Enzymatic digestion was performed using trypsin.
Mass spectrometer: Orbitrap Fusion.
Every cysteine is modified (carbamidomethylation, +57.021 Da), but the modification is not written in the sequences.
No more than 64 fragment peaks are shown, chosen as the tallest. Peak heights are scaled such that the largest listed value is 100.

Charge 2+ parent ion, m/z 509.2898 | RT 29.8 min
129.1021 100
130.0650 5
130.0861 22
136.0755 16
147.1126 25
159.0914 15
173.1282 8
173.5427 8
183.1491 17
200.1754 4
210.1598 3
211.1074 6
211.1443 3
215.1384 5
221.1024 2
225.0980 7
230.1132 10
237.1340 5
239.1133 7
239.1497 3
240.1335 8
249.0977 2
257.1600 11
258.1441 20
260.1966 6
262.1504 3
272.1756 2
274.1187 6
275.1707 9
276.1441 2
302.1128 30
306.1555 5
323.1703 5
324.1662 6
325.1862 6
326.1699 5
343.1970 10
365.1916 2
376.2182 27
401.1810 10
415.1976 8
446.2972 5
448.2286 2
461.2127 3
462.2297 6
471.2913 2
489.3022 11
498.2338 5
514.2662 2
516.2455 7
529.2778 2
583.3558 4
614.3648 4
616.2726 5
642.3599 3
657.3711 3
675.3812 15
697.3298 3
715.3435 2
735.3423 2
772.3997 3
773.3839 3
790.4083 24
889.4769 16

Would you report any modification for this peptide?
Nope.

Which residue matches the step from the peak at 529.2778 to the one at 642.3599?
Observed difference: 113.0821. Matching residue: leucine or isoleucine (L/I). Residue mass: 113.0841.

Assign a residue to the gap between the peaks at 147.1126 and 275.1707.
The interval measures 128.0581 and matches glutamine (Q), residue mass 128.0586.

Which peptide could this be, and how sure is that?
KVDWLTQK (0.99)

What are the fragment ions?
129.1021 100 y1-H2O
130.0650 5 unknown
130.0861 22 y1-NH3
136.0755 16 unknown
147.1126 25 y1
159.0914 15 immonium W
173.1282 8 unknown
173.5427 8 unknown
183.1491 17 unknown
200.1754 4 a2
210.1598 3 b2-H2O
211.1074 6 unknown
211.1443 3 b2-NH3
215.1384 5 unknown
221.1024 2 unknown
225.0980 7 unknown
230.1132 10 unknown
237.1340 5 unknown
239.1133 7 unknown
239.1497 3 unknown
240.1335 8 unknown
249.0977 2 unknown
257.1600 11 y2-H2O
258.1441 20 y2-NH3
260.1966 6 unknown
262.1504 3 unknown
272.1756 2 unknown
274.1187 6 unknown
275.1707 9 y2
276.1441 2 unknown
302.1128 30 unknown
306.1555 5 unknown
323.1703 5 unknown
324.1662 6 unknown
325.1862 6 b3-H2O
326.1699 5 b3-NH3
343.1970 10 b3
365.1916 2 unknown
376.2182 27 y3
401.1810 10 VDW internal
415.1976 8 DWL internal
446.2972 5 unknown
448.2286 2 unknown
461.2127 3 unknown
462.2297 6 unknown
471.2913 2 y4-H2O
489.3022 11 y4
498.2338 5 unknown
514.2662 2 VDWL internal
516.2455 7 DWLT internal
529.2778 2 b4
583.3558 4 unknown
614.3648 4 a5
616.2726 5 unknown
642.3599 3 b5
657.3711 3 y5-H2O
675.3812 15 y5
697.3298 3 unknown
715.3435 2 unknown
735.3423 2 unknown
772.3997 3 y6-H2O
773.3839 3 y6-NH3
790.4083 24 y6
889.4769 16 y7

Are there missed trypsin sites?
Cleavage was missed after K1, for a total of 1.

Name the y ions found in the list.
y1, y2, y3, y4, y5, y6 and y7.